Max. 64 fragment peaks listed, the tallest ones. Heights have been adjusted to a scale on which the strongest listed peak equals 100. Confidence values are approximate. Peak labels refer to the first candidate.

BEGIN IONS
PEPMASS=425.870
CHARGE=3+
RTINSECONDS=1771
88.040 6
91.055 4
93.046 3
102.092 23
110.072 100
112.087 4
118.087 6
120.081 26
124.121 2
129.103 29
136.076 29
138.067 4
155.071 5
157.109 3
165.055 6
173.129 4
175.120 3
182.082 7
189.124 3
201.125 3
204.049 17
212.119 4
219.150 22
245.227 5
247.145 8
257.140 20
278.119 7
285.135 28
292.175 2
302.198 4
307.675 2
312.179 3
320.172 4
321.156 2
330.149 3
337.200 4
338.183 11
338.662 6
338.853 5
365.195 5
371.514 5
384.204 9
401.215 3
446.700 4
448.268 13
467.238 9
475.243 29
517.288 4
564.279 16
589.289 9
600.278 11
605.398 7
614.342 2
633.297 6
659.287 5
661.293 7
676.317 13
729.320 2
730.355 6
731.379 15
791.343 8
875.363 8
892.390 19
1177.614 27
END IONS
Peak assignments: [(182.082, "y1"), (338.183, "y2"), (475.243, "y3"), (589.289, "y4"), (676.317, "y5"), (338.662, "y5++"), (791.343, "y6"), (892.390, "y7"), (446.700, "y7++"), (285.135, "b2"), (384.204, "b3"), (600.278, "b5"), (320.172, "y2-H2O"), (321.156, "y2-NH3"), (659.287, "y5-NH3"), (330.149, "y5-NH3++"), (875.363, "y7-NH3"), (467.238, "b4-H2O"), (257.140, "a2"), (173.129, "VT-CO internal"), (201.125, "VT internal"), (219.150, "FV-CO internal"), (247.145, "FV internal"), (88.040, "D immonium"), (110.072, "H immonium"), (112.087, "R-NH3 immonium"), (120.081, "F immonium"), (136.076, "Y immonium")]
Putative peptide: HFVTDSNHRY 0.99
PTMs: none
Elemental formula: C56H78N18O17
Backbone bonds with an ion: 8 of 9
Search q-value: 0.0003
Protein match: CUB and sushi domain-containing protein 3 (CSMD3, Q7Z407)
Protein positions: 326-335

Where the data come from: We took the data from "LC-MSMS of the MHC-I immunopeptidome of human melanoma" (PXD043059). The sample comes from Homo sapiens. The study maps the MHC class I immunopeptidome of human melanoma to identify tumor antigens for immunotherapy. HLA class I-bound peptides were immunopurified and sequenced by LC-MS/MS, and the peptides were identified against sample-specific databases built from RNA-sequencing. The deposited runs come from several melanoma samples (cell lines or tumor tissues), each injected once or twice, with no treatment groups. Experimental condition: extract: MHC class I immunoprecipitated peptides. Note that the peptides were measured with no protease digestion. MS used: orbitrap.